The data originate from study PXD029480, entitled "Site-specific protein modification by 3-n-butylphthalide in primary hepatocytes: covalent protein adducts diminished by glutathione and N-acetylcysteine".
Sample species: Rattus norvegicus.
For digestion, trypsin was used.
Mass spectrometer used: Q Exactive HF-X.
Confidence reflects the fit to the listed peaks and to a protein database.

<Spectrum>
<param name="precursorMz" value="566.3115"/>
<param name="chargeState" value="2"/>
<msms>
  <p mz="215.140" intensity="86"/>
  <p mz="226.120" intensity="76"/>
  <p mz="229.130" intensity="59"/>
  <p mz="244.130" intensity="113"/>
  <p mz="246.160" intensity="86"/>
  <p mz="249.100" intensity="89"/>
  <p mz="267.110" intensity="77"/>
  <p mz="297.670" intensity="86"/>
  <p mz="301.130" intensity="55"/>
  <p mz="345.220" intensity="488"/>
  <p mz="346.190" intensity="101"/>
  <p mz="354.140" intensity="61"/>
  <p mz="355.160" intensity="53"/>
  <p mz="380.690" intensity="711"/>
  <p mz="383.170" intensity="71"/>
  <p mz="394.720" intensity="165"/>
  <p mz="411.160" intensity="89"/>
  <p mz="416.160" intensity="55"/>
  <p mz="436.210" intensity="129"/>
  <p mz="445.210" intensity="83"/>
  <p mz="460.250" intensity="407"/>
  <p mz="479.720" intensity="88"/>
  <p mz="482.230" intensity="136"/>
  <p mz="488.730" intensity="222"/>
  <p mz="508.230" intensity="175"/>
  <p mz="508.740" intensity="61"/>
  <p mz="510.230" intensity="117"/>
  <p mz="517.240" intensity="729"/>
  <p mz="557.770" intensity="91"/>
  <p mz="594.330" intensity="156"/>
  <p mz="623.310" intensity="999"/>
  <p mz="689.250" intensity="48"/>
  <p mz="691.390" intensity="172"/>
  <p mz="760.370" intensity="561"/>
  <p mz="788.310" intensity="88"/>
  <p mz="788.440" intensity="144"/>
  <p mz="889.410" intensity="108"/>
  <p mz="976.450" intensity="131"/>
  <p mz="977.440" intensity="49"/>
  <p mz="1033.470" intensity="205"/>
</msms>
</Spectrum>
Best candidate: EITPPPPQPR (70%); other (30%)
Assigned peaks:
| m/z | ion |
|---|---|
| 215.140 | a2 |
| 297.670 | y5++ |
| 346.190 | y6++ |
| 394.720 | y7++ |
| 594.330 | y5 |
| 691.390 | y6 |
| 788.440 | y7 |